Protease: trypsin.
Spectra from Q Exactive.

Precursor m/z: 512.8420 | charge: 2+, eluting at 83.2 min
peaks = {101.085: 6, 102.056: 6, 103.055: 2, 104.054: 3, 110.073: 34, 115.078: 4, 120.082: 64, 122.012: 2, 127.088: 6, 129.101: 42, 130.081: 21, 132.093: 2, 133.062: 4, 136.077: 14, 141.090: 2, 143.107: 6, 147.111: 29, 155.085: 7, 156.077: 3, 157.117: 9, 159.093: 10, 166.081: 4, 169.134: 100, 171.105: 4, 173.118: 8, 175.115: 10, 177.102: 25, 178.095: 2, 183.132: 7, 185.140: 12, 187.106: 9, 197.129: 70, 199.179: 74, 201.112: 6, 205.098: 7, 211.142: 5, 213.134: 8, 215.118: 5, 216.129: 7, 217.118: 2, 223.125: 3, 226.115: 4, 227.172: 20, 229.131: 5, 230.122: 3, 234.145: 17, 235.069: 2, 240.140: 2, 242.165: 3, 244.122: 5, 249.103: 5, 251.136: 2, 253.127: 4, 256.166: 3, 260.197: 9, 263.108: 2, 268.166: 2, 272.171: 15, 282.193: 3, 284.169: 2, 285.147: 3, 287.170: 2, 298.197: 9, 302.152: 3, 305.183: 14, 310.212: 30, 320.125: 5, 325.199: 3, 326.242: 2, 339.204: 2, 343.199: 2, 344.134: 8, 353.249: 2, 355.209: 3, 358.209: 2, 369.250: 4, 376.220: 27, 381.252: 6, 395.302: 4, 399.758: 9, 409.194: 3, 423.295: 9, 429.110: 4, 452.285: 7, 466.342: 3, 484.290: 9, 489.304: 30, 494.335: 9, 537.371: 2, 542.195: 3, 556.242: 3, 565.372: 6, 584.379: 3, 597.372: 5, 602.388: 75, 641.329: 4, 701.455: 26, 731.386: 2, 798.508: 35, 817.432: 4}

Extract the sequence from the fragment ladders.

A neutral mass of 1023.669 Da follows from the precursor at m/z 512.8420 with charge 2+.

The y series goes from the C-terminus, and its starting value is water plus a proton (19.018):
y1 147.111: +128.093 = K
y2 234.145: +87.034 = S
y3 305.183: +71.038 = A
y4 376.220: +71.037 = A
y5 489.304: +113.084 = L/I
y6 602.388: +113.084 = L/I
y7 701.455: +99.067 = V
y8 798.508: +97.053 = P
Last y ion to MH+: 226.17 = maybe L/I + L/I

From a start of one proton (1.007), the b ions read from the N-terminal end:
b2 227.172: +226.165 = maybe L/I + L/I
b4 423.295: +196.123 = a gap consistent with P + V

From these steps alone: [226.165]PVLLAASK. Leu and Ile weigh the same, so both are written L.

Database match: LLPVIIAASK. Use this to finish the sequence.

LL weighs 226.168, for the gap of 226.165.
Total: 1023.669 Da calculated, 1023.669 Da from the precursor.

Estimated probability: 0.99
Ions assigned: 147.111 y1 | 199.179 a2 | 217.118 y2-NH3 | 227.172 b2 | 234.145 y2 | 256.166 IAA internal | 287.170 y3-H2O | 305.183 y3 | 310.212 LPV internal | 326.242 VII internal | 343.199 IAAS internal | 358.209 y4-H2O | 369.250 IIAA internal | 376.220 y4 | 395.302 a4 | 399.758 y8++ | 423.295 b4 | 489.304 y5 | 494.335 PVIIA internal | 565.372 PVIIAA internal | 584.379 y6-H2O | 602.388 y6 | 701.455 y7 | 798.508 y8